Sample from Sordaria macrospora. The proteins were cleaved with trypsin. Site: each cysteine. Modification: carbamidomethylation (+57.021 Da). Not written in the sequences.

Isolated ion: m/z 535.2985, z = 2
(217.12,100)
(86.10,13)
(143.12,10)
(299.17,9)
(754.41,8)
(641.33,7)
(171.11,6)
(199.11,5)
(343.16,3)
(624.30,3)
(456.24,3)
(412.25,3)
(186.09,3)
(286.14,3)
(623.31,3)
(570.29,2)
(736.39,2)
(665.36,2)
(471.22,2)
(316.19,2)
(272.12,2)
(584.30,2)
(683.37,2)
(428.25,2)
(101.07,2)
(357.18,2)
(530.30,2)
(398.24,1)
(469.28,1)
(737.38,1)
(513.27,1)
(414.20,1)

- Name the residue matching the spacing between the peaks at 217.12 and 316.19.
  Spacing 99.07 -> valine (V), residue mass 99.07.

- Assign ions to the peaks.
  86.10 = L/I immonium | 101.07 = Q immonium | 143.12 = a2 | 171.11 = b2 | 186.09 = internal-GQ | 199.11 = y2-H2O | 217.12 = y2 | 272.12 = internal-VGD | 286.14 = internal-GDL | 299.17 = internal-LGQ | 316.19 = y3 | 343.16 = b4 | 398.24 = internal-GQIV | 412.25 = internal-LGQI | 414.20 = internal-DLGQ | 428.25 = a5 | 456.24 = b5 | 513.27 = b6 | 623.31 = b7-H2O | 624.30 = b7-NH3 | 641.33 = b7 | 736.39 = b8-H2O | 737.38 = b8-NH3 | 754.41 = b8

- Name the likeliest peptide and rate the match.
  AVGDLGQIVPT, 99%

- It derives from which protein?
  Serine hydrolase domain-containing protein (SMACR_03778, A0A8S8ZE55), residues 238 to 248.

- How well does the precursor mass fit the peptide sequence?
  m/z (calc) = 535.2980; error = +0.9 ppm.

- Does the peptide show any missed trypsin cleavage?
  Count: 0.

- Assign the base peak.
  The peak at m/z 217.12 is y2: the last 2 residues (PT), charge 1+.